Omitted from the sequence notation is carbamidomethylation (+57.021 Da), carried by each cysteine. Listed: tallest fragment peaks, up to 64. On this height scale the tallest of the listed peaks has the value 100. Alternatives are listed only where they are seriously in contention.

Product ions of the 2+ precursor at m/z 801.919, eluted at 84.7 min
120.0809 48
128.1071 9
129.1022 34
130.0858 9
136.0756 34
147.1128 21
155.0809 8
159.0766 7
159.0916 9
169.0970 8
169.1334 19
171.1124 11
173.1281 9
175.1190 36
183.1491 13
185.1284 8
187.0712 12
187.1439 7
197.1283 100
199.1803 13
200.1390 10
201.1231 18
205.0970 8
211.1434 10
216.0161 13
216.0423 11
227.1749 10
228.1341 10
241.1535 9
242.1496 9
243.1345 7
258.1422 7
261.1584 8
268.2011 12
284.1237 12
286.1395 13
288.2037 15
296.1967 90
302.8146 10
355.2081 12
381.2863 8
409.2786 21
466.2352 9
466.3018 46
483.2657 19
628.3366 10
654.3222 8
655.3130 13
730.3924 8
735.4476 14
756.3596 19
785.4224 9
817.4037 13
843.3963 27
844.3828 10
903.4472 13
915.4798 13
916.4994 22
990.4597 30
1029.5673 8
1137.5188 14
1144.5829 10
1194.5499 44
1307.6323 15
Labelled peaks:
147.11,y1
355.21,y3
483.27,y4
655.31,y6
756.36,y7
843.40,y8
990.46,y9
1137.52,y10
1194.55,y11
1307.63,y12
654.32,y12^2
197.13,b2
296.20,b3
409.28,b4
466.30,b5
129.10,y1-H2O
130.09,y1-NH3
200.14,y2-H2O
201.12,y2-NH3
466.24,y4-NH3
169.13,a2
268.20,a3
381.29,a4
159.08,internal TG
171.11,internal LG
205.10,internal GF
120.08,Imm-F
Proposed peptide: [Delta:H(2)C(2)]-LGVLGFFSTGDQHAK, 0.90
Mods: an acetaldehyde adduct on the N-terminus | Intensity explained: 60% | Backbone bonds with an ion: 11 of 14 | Protein match: Pyrethroid hydrolase Ces2e (Ces2e, Q8BK48) | Protein positions: 179-193 | Organism: Mus musculus | Residues whose order the peaks leave open: L1-G2, G10-D11, H13-A14

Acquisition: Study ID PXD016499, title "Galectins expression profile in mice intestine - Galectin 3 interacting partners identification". Sample organism: Mus musculus. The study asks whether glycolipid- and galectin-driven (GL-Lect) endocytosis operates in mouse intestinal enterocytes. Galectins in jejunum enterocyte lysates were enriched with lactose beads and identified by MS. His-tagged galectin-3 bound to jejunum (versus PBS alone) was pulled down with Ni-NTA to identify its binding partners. Experimental condition: strain: C57BL/6; material: jejunum enterocytes. Protease: trypsin. Fragment ions were generated by HCD.